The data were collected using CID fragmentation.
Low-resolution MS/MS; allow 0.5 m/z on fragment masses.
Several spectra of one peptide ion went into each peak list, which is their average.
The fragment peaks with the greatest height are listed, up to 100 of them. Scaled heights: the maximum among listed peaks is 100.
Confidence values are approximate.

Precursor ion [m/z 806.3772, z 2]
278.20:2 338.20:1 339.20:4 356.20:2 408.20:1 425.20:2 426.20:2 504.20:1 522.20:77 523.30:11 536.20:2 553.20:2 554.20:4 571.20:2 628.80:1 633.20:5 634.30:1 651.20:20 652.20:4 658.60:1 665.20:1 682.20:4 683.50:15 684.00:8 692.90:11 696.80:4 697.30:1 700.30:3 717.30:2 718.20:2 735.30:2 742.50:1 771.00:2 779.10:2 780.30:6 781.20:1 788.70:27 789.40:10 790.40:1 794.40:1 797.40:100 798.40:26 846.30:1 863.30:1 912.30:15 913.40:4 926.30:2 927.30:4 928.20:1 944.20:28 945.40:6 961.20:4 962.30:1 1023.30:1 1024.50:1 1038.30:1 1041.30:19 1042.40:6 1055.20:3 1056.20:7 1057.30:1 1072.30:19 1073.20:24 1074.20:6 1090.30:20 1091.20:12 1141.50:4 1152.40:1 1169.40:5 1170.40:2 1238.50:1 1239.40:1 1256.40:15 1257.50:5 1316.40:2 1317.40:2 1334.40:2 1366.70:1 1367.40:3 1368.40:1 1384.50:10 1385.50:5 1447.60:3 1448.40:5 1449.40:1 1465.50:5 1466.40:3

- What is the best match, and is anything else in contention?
  QVQSQENFEPFMK, 99%

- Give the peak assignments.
  278.20: y2+
522.20: y4+
651.20: y5+
912.30: y7+
1041.30: y8+
1256.40: y10+
1384.50: y11+
692.90: y11++
700.30: b6+
961.20: b8+
1090.30: b9+
1465.50: b12+
633.20: y5-H2O+
780.30: y6-H2O+
1367.40: y11-NH3+
339.20: b3-NH3+
426.20: b4-NH3+
553.20: b5-H2O+
554.20: b5-NH3+
682.20: b6-H2O+
944.20: b8-NH3+
1072.30: b9-H2O+
1073.20: b9-NH3+
1316.40: b11-H2O+
1447.60: b12-H2O+
797.40: precursor-H2O++
523.30: y4+ isotope
634.30: y5-H2O+ isotope
652.20: y5+ isotope
913.40: y7+ isotope
962.30: b8+ isotope
1042.40: y8+ isotope
1074.20: b9-NH3+ isotope
1091.20: b9+ isotope
1257.50: y10+ isotope
1368.40: y11-NH3+ isotope
1385.50: y11+ isotope
1466.40: b12+ isotope